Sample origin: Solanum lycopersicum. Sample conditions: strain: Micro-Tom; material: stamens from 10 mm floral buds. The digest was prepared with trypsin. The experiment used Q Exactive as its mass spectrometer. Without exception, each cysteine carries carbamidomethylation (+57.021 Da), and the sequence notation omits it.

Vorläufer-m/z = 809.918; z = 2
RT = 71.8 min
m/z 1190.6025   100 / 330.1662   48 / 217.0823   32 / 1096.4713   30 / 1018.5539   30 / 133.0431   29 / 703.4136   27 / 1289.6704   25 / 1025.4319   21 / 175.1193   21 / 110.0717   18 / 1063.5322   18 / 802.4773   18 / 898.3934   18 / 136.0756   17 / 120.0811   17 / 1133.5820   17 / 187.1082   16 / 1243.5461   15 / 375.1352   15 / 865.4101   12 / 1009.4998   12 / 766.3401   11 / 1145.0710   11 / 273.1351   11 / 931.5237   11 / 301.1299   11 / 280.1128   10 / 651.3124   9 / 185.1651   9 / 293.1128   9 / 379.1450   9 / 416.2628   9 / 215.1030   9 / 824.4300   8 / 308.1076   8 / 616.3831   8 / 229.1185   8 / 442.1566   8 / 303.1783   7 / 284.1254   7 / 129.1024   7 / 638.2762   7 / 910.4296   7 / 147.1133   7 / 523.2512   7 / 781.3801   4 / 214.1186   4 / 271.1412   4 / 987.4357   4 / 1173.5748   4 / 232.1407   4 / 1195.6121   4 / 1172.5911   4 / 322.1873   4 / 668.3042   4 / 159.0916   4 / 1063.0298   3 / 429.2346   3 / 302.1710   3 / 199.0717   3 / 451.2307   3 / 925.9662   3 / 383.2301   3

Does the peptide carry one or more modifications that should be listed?
No, nothing to report.

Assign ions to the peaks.
175.1193,y1
187.1082,int. VS
199.0717,b2-H2O
217.0823,b2
229.1185,int. DL
302.1710,a3
303.1783,y2
330.1662,b3
416.2628,y3
429.2346,b4
616.3831,y5
703.4136,y6
802.4773,y7
931.5237,y8
1018.5539,y9
1133.5820,y10
1172.5911,y11-H2O
1173.5748,y11-NH3
1190.6025,y11
1289.6704,y12

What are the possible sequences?
TDLVGDSEVSSLIQR
ID confidence: 99%

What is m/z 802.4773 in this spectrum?
At m/z 802.4773 the ion is y7, which denotes the last 7 residues (VSSLIQR), charge 1+.